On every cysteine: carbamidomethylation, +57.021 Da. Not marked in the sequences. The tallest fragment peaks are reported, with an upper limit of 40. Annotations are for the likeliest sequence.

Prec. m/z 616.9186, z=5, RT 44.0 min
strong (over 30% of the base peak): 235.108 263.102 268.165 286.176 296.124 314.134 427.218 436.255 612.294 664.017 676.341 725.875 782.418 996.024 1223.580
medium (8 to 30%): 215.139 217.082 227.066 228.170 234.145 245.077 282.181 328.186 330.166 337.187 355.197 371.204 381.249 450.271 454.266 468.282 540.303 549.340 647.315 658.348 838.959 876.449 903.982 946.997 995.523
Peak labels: y2 = 234.145, y3 = 371.204, y5 = 647.315, y10 = 1223.580, y10++ = 612.294, y11++ = 676.341, y12++ = 725.875, y13++ = 782.418, y14++ = 838.959, y16++ = 946.997, y17++ = 995.523, y17+++ = 664.017, b3 = 286.176, b3-H2O = 268.165, b4-H2O = 381.249, b5-H2O = 468.282, int TI = 215.139, int SE = 217.082, int ED-H2O = 227.066, int VK = 228.170, int DF-CO = 235.108, int ED = 245.077, int DF = 263.102, int PSE-H2O = 296.124, int PSE = 314.134, int SEL = 330.166, int KPE-H2O = 337.187, int KPE = 355.197, int PSEL = 427.218, int VKPE = 454.266, int PSELI = 540.303, y17++ iso1 = 996.024
Interpretation: LATISVEDFDPSELIVKPEVNHFEHSK [90%]
Modified residues: none
Precursor error: +2.1 ppm
Share of listed intensity explained: 86%
Bond coverage: 11 of 26
Protein match: Acyl-coenzyme A dehydrogenase (fadE, B6EJU8)
Protein's organism: Aliivibrio salmonicida
Observed mass: 3079.557 Da
Order taken from the database: L1-T3, I4-D10, S12-E13, P18-H22, F23-E24, S26-K27

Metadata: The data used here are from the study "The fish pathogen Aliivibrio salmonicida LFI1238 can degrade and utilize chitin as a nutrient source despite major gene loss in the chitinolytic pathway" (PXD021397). organism=Aliivibrio salmonicida LFI1238. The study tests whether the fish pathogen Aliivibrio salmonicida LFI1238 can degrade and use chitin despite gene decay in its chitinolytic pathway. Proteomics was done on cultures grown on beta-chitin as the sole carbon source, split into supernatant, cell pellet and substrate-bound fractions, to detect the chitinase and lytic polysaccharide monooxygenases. Recorded for this sample: strain: LFI1238; medium: minimal medium with 1% beta-chitin as sole carbon source; time: mid-exponential phase. Protease used: trypsin. Instrument and fragmentation method: Q Exactive, HCD.